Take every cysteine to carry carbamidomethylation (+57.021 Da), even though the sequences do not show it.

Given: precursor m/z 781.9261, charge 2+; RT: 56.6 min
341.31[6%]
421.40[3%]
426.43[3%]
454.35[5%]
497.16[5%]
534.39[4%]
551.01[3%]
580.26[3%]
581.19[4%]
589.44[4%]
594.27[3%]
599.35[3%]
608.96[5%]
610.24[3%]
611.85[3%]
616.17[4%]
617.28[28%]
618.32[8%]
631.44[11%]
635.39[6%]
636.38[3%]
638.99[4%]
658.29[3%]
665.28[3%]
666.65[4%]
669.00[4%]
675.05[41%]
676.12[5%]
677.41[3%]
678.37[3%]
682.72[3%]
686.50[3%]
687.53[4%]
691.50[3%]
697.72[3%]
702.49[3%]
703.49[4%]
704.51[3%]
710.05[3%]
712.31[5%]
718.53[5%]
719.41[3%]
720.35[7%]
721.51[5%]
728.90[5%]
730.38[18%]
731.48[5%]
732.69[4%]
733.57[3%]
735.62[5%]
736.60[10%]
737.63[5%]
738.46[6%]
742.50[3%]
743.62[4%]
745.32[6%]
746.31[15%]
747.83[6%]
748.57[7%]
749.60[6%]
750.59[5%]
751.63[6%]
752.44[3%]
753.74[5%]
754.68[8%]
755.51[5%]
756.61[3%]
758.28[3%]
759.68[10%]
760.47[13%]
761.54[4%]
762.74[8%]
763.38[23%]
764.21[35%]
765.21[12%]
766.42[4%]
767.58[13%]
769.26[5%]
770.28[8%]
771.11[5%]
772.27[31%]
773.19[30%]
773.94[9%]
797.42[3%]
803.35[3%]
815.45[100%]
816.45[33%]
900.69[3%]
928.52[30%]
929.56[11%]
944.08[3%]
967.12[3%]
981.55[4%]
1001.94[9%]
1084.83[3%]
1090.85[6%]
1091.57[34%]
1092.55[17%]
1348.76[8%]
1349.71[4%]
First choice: TISGLYIPENAKEK, very strong, 99%
Mods: none; Formula: C70H115N17O23; Mass error: +1.6 ppm; Matched intensity: 45%; Bonds covered: 7 of 13; Protein: Co-chaperonin GroES (groES, O51683); Residues: 22-35; Organism: Borreliella burgdorferi; Order taken from the database: T1-I2, G4-L5, N10-K14
Peaks accounted for: 341.31: b4-H2O, 454.35: b5-H2O, 589.44: y5, 617.28: b6-H2O, 618.32: b6-H2O 13C, 631.44: y11(2+), 635.39: b6, 636.38: b6 13C, 675.05: y12(2+), 718.53: y6, 719.41: y6 13C, 730.38: b7-H2O, 731.48: b7-H2O 13C, 748.57: b7, 797.42: y7-H2O, 815.45: y7, 816.45: y7 13C, 928.52: y8, 929.56: y8 13C, 1091.57: y9, 1092.55: y9 13C, 1348.76: y12, 1349.71: y12 13C

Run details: Source organism: Borreliella burgdorferi. Conditions of this sample: run type: fraction series; strain: B31-5A4; material: cell lysate; medium: BSK-II medium; extract: glycerol gradient 10-40% fraction; fraction: fraction 7. The enzyme used for digestion was trypsin. Instrument = LTQ Orbitrap Velos; fragmentation = CID. Fragment masses are of low resolution, good to about 0.5 m/z.